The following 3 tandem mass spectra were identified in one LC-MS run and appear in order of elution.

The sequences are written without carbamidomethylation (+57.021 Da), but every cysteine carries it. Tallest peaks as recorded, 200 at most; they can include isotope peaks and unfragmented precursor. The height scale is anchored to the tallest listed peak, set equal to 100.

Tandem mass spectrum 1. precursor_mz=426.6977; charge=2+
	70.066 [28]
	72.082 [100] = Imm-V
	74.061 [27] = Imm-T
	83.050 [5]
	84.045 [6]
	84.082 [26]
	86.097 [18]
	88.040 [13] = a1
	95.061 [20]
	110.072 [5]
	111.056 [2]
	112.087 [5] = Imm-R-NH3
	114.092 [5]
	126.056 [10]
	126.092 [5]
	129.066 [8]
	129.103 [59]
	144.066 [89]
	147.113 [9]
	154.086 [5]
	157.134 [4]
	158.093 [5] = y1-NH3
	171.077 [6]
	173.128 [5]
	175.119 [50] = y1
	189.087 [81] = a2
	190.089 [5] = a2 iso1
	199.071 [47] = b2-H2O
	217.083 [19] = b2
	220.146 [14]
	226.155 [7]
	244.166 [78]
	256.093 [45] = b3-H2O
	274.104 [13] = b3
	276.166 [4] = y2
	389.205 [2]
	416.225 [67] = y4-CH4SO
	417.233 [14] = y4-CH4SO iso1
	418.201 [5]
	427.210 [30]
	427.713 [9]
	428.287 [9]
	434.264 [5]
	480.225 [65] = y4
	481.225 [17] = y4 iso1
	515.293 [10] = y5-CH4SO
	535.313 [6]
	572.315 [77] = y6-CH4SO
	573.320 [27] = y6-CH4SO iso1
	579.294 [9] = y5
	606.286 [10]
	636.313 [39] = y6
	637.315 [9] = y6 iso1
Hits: {"DTGVGM(+15.99)TR": "99%"}
Protein's organism: Leishmania mexicana
Order not fixed by the main ion series: D1-T2, G5-M6

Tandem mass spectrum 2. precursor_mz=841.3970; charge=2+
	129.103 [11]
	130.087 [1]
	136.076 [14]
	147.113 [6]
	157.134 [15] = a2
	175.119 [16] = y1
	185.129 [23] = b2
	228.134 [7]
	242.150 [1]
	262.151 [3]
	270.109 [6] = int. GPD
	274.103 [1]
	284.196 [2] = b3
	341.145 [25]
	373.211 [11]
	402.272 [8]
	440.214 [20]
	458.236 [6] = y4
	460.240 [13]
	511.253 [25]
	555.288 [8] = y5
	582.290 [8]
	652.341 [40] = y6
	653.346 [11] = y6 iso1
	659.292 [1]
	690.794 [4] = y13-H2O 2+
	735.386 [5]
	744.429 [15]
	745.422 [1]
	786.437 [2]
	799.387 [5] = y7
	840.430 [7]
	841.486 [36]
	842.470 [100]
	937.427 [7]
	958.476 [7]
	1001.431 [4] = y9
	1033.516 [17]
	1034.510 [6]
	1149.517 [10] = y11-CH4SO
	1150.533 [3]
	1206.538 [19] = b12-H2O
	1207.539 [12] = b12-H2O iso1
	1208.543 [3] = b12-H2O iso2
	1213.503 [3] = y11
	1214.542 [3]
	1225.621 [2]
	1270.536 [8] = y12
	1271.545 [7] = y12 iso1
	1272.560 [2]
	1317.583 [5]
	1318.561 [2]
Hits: {"AIVQGPDSDM(+15.99)PPPGER": "99%"}
Protein's organism: Leishmania mexicana
Order not fixed by the main ion series: A1-I2, P6-D7, S8-D9, P13-E15

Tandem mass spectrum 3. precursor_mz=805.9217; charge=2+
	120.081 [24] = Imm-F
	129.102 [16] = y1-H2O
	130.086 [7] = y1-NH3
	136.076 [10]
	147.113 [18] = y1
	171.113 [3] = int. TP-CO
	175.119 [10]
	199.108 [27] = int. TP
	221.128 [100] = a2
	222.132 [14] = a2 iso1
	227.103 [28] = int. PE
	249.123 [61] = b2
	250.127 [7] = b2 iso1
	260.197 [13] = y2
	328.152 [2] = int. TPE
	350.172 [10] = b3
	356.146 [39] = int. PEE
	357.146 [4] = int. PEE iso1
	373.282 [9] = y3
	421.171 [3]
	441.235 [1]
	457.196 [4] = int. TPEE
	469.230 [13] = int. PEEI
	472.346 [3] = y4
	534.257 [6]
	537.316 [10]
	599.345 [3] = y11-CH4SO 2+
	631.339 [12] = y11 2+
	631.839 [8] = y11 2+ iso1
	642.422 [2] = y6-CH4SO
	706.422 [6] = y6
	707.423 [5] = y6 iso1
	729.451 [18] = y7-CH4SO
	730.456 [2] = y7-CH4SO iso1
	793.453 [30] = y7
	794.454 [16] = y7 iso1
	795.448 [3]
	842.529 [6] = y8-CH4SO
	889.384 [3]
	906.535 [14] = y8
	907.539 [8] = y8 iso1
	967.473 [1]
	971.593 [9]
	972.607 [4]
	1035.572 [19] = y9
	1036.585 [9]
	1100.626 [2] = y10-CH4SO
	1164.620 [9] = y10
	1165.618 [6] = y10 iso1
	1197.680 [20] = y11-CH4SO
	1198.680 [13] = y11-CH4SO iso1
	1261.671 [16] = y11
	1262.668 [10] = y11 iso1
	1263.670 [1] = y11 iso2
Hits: {"TFTPEEISSM(+15.99)VLLK": "99%"}
Protein's organism: Leishmania mexicana
Order not fixed by the main ion series: T1-F2, S9-M10

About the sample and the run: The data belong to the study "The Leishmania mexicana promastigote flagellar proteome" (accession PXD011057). Organism: Leishmania mexicana MHOM/GT/2001/U1103. Calcium shock and shearing, sucrose gradient centrifugation, 1% octylglucoside soluble/insoluble split; SDS-PAGE lanes cut into eight gel slices, TCEP/iodoacetamide, PNGase F deglycosylation, trypsin digestion, C18 desalting; Ultimate 3000 RSLCnano coupled to Q Exactive Orbitrap. The enzyme used for digestion was trypsin. Instrument | Q Exactive.